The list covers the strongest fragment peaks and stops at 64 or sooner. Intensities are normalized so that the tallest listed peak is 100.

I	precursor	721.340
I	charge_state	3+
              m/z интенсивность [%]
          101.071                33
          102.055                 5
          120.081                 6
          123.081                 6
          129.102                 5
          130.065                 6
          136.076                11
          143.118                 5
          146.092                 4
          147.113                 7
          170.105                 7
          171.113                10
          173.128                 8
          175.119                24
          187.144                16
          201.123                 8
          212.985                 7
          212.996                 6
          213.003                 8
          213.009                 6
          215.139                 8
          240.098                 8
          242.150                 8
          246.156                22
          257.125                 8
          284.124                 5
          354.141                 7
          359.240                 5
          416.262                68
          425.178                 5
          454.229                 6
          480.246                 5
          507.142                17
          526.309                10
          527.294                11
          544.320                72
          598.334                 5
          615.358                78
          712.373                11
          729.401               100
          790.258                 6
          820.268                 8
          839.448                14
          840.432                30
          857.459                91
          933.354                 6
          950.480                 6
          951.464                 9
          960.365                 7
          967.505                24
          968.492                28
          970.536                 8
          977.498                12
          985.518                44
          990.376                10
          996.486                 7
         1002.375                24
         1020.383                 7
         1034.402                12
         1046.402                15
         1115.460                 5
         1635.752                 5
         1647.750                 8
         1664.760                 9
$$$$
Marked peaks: 729.401 [y_7+], 857.459 [y_8+], 615.358 [y_6+], 544.320 [y_5+], 416.262 [y_4+], 985.518 [y_9+], 101.071 [imm. Q], 840.432 [y_8-NH3+], 968.492 [y_9-NH3+], 175.119 [y_1+], 246.156 [y_2+], 1046.402 [b_10-H2O+], 527.294 [y_5-NH3+], 712.373 [y_7-NH3+], 171.113 [b_2+], 1664.760 [y_15+], 242.150 [internal IQ], 257.125 [internal QQ], 173.128 [internal LS-CO], 201.123 [internal LS], 143.118 [a_2+], 102.055 [imm. E], 480.246 [b_5-H2O+], 598.334 [y_6-NH3+], 359.240 [y_3+]
Proposed sequence: IGPTEPSELSIQQNAQGLAR with an iron(III) ion in place of three protons (+52.911 Da); the site is not settled
Estimated probability: 90%

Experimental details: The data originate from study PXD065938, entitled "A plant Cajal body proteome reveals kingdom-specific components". The origin of the sample is Nicotiana benthamiana. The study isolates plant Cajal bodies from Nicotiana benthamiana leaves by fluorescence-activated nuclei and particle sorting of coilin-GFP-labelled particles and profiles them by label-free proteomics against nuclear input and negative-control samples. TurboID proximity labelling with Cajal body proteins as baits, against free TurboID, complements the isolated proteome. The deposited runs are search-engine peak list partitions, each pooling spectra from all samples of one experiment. Conditions of this sample: material: leaf; extract: streptavidin-enriched biotinylated proteins; treatment: biotin labelling; method: Q Exactive HF, top7; pooled peak list. For digestion, trypsin was used. Fragment peaks have been charge-reduced to 1+ wherever their charge could be determined.